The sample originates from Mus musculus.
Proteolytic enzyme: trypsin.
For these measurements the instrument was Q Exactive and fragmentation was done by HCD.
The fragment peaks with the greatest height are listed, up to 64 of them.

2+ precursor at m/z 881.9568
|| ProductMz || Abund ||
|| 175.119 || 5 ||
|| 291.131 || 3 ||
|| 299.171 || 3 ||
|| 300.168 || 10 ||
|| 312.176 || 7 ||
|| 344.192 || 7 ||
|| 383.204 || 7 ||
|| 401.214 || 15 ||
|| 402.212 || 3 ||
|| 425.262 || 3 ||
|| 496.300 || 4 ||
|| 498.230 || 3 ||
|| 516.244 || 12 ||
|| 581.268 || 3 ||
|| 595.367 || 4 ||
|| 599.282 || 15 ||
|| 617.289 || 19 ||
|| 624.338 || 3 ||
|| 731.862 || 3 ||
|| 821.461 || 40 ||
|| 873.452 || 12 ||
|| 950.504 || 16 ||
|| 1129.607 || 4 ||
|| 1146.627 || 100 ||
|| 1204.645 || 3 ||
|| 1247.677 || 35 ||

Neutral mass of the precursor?
1761.899 Da, the result of (m/z minus 1.00728) times 2.

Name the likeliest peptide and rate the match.
DTGK(gg)TPVEPEVAIHR
Reliability: high
Also possible: none close

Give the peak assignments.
{"175.119": "y1", "300.168": "internal GK(gg)", "312.176": "y2", "344.192": "internal K(gg)T", "383.204": "internal TGK(gg)-H2O", "401.214": "internal TGK(gg)", "425.262": "y3", "496.300": "y4", "498.230": "b4-H2O", "516.244": "b4", "595.367": "y5", "599.282": "b5-H2O", "617.289": "b5", "624.338": "y11^2", "821.461": "y7", "873.452": "prec-NH3^2", "950.504": "y8", "1129.607": "y10-NH3", "1146.627": "y10", "1247.677": "y11"}

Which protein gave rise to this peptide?
Small ribosomal subunit protein uS10 (Rps20, P60867), residues 5 to 19.

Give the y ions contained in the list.
y1, y2, y3, y4, y5, y7, y8, y10 and y11.

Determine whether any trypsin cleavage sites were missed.
None present.

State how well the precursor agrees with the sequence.
theoretical_mz=881.9578; error=-1.1 ppm.